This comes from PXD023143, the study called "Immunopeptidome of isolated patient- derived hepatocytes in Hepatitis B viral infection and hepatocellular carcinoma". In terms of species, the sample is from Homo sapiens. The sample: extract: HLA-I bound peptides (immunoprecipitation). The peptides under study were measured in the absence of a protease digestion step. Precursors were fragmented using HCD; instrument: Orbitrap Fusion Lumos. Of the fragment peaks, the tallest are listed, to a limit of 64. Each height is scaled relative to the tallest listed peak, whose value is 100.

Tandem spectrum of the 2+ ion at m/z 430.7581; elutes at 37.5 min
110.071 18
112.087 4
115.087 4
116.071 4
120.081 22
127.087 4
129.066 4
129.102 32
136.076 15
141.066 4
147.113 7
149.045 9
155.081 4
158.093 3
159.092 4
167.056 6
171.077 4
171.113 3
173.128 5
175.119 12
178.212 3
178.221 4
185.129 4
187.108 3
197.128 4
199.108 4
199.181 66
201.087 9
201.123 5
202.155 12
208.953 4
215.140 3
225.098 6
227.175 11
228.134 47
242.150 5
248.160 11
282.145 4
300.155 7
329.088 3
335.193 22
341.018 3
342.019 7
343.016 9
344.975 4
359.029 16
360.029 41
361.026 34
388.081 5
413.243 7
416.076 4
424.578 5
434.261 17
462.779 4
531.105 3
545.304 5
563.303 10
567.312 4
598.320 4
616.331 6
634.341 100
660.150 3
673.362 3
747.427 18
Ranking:
#1 LIAEVSTK: 99%
Modifications: none
Monoisotopic mass: 859.5015 Da
Precursor error: +0.2 ppm
Explained intensity: 44%
Cleavages seen: 7 of 7
Source protein: Carbamoyl-phosphate synthase [ammonia], mitochondrial (CPS1, P31327)
Protein positions: 200-207
Protein's organism: Homo sapiens
Stretches of unproven order: none
Fragment ions:
* 129.102 = y1-H2O
* 147.113 = y1
* 199.181 = a2
* 227.175 = b2
* 248.160 = y2
* 282.145 = internal AEV-H2O
* 300.155 = internal AEV
* 335.193 = y3
* 413.243 = internal IAEV
* 434.261 = y4
* 563.303 = y5
* 616.331 = y6-H2O
* 634.341 = y6
* 747.427 = y7